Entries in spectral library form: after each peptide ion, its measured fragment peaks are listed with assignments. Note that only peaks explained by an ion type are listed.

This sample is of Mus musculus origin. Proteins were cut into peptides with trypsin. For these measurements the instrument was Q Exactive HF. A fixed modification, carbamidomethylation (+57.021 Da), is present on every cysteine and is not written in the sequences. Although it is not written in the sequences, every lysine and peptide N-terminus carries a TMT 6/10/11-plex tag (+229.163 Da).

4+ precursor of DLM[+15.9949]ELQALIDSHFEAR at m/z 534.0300
(101.072, 33) = Imm-Q, (110.072, 100) = Imm-H, (120.081, 14) = Imm-F, (172.108, 15) = int QA-CO, (175.119, 37) = y1
(200.103, 18) = int QA, (225.099, 34) = int SH, (230.171, 16) = cleaved tag, (246.156, 84) = y2, (313.187, 20) = int LQA
(330.167, 31) = y5 2+, (345.197, 82) = b1, (373.684, 16) = y6 2+, (375.199, 28) = y3, (430.287, 22) = a2
(458.282, 42) = b2, (522.268, 94) = y4, (541.320, 19) = b3-CH4SO, (659.326, 23) = y5, (670.363, 60) = b4-CH4SO
(746.360, 71) = y6, (783.445, 24) = b5-CH4SO, (861.387, 66) = y7, (974.470, 30) = y8
Confidence: 99%

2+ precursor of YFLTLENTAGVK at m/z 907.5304
(120.081, 4) = Imm-F, (215.140, 2) = int LT, (216.099, 3) = int NT, (230.171, 100) = cleaved tag, (261.160, 2) = int FL
(365.239, 25) = a1, (376.276, 40) = y1, (393.234, 58) = b1, (475.345, 9) = y2, (512.308, 18) = a2
(532.367, 25) = y3, (540.303, 52) = b2, (603.404, 15) = y4, (625.392, 9) = a3, (653.387, 29) = b3
(704.452, 9) = y5, (726.440, 5) = a4, (736.425, 12) = b4-H2O, (754.436, 29) = b4, (818.495, 11) = y6
(839.523, 3) = a5, (849.510, 6) = b5-H2O, (867.520, 9) = b5, (929.530, 2) = y7-H2O, (947.539, 8) = y7
(996.562, 13) = b6, (1060.625, 4) = y8, (1110.605, 7) = b7, (1161.674, 6) = y9, (1211.658, 3) = b8
(1274.756, 2) = y10
Confidence: 99%

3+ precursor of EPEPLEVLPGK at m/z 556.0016
(102.056, 12) = Imm-E, (183.149, 10) = int PL-CO, (211.145, 8) = int PL, (227.103, 5) = int PE, (230.171, 24) = cleaved tag
(243.134, 2) = int LE, (265.679, 19) = y3 2+, (324.156, 2) = int PEP, (331.218, 7) = a1, (340.187, 15) = int EPL
(359.213, 33) = b1, (376.276, 25) = y1, (433.298, 43) = y2, (437.240, 2) = int PEPL, (456.266, 7) = b2
(530.351, 100) = y3, (566.284, 4) = int PEPLE, (585.309, 93) = b3, (643.435, 6) = y4, (682.362, 6) = b4
(767.452, 11) = a5, (777.438, 2) = b5-H2O, (795.447, 26) = b5, (896.494, 13) = a6, (924.490, 54) = b6
(995.563, 2) = a7, (1023.559, 6) = b7
Confidence: 99%

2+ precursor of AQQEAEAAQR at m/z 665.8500
(101.072, 13) = Imm-Q, (102.056, 14) = Imm-E, (112.088, 13) = Imm-R-NH3, (158.093, 15) = y1-NH3, (175.119, 80) = y1
(200.104, 12) = int AQ, (201.088, 13) = int EA, (230.171, 100) = cleaved tag, (273.213, 26) = a1, (286.151, 17) = y2-NH3
(301.207, 38) = b1, (303.178, 9) = y2, (401.272, 8) = a2, (429.267, 25) = b2, (445.252, 49) = y4
(557.324, 24) = b3, (645.331, 30) = y6, (658.375, 10) = a4, (686.368, 48) = b4, (757.406, 32) = b5
(774.376, 10) = y7, (858.456, 18) = a6, (886.448, 53) = b6, (902.438, 12) = y8, (957.489, 29) = b7
(1028.520, 9) = b8, (1030.489, 9) = y9
Confidence: 99%

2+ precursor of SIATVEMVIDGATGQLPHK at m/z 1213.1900
(110.072, 8) = Imm-H, (230.171, 74) = cleaved tag, (235.120, 7) = int PH, (289.208, 6) = a1, (317.203, 28) = b1
(376.277, 52) = y1, (402.292, 14) = a2, (430.287, 24) = b2, (473.330, 9) = a3, (501.325, 30) = b3
(513.336, 18) = y2, (574.378, 5) = a4, (584.362, 10) = b4-H2O, (602.373, 37) = b4, (610.389, 100) = y3
(673.447, 7) = a5, (683.431, 8) = b5-H2O, (701.442, 18) = b5, (723.473, 10) = y4, (802.491, 4) = a6
(830.485, 47) = b6, (908.556, 5) = y6, (961.525, 30) = b7, (1009.605, 4) = y7, (1060.596, 19) = b8
(1137.663, 11) = y9, (1173.680, 5) = b9, (1288.703, 7) = b10
Confidence: 99%

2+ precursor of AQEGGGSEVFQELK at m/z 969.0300
(120.081, 8) = Imm-F, (230.171, 100) = cleaved tag, (258.109, 4) = int QE, (273.213, 19) = a1, (276.135, 5) = int FQ
(301.208, 33) = b1, (376.276, 46) = y1, (401.272, 11) = a2, (405.177, 3) = int FQE, (429.267, 28) = b2
(489.361, 30) = y2, (530.315, 14) = a3, (558.310, 23) = b3, (615.331, 9) = b4, (618.403, 14) = y3
(672.352, 8) = b5, (729.373, 9) = b6, (729.439, 4) = y4-NH3, (746.463, 11) = y4, (788.411, 5) = a7
(816.407, 11) = b7, (893.532, 16) = y5, (917.454, 10) = a8, (945.450, 38) = b8, (960.516, 4) = precursor-NH3 2+
(992.599, 6) = y6, (1016.524, 6) = a9, (1044.519, 20) = b9, (1163.594, 4) = a10, (1191.586, 11) = b10
(1319.645, 7) = b11, (1379.739, 5) = y11, (1448.687, 8) = b12
Confidence: 99%